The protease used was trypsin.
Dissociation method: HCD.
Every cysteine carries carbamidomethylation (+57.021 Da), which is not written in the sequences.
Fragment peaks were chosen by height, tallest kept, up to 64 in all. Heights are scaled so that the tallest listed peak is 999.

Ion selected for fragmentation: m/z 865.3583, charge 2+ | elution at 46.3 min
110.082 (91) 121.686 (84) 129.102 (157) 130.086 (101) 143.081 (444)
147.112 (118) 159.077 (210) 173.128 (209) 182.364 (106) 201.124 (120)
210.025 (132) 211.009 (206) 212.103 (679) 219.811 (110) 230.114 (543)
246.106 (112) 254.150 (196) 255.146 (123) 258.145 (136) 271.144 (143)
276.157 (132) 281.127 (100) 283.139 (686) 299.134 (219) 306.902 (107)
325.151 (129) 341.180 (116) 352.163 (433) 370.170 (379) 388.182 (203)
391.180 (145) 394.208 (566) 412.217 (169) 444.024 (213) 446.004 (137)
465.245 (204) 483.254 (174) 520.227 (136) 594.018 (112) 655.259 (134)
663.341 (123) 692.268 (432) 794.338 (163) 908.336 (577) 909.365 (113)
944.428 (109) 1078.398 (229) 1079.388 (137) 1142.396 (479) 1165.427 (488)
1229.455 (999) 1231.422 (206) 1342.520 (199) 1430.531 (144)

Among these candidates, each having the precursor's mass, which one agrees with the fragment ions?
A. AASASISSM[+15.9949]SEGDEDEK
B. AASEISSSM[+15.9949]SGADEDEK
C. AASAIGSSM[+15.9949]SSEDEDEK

Final answer: A, AASASISSM[+15.9949]SEGDEDEK. Compare the matched b and y ions: 12 for A, 6 for B and 6 for C.

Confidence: confident, 99%
Ions assigned: y11+ = 1229.455 | b4-H2O+ = 283.139 | b3-H2O+ = 212.103 | y8+ = 908.336 | b3+ = 230.114 | y10+ = 1142.396 | b2+ = 143.081 | y6+ = 692.268 | b5-H2O+ = 370.170 | int AS = 159.077 | int SI-CO = 173.128 | b5+ = 388.182 | y12+ = 1342.520 | b6-H2O+ = 483.254 | y1-H2O+ = 129.102 | y3+ = 391.180 | y4+ = 520.227 | y2-H2O+ = 258.145 | y2+ = 276.157 | int SI = 201.124 | y1+ = 147.112 | int SAS = 246.106 | y1-NH3+ = 130.086